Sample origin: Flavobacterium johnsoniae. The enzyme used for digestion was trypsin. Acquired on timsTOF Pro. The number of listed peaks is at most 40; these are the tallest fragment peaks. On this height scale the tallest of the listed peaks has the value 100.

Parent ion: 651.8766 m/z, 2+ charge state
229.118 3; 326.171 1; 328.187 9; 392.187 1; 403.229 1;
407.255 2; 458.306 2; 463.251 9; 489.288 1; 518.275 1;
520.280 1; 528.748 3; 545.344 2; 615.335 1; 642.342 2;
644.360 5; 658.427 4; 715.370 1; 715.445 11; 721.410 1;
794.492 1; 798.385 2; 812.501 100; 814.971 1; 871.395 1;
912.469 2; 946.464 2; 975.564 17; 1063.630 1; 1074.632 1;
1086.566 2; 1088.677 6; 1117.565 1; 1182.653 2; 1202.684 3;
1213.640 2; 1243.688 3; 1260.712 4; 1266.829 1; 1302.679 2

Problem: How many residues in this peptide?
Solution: Its length is 12 residues.

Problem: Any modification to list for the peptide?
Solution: No, none to report.

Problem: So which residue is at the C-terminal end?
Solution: Arginine, R.

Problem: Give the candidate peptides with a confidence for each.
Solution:
1. LDVYPGLSLGLR (secure)

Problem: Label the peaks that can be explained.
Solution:
* 229.118 = b2
* 328.187 = b3
* 458.306 = y4
* 545.344 = y5
* 658.427 = y6
* 715.445 = y7
* 794.492 = y8-H2O
* 812.501 = y8
* 975.564 = y9
* 1074.632 = y10

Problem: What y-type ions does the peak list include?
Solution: y4, y5, y6, y7, y8, y9 and y10.

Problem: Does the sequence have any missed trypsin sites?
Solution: It has none.

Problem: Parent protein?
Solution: Outer membrane protein beta-barrel domain-containing protein (SAMN05444388_10882, A0A1M5RBA5), residues 112 to 123 (not unique: other genes encoding it, 1).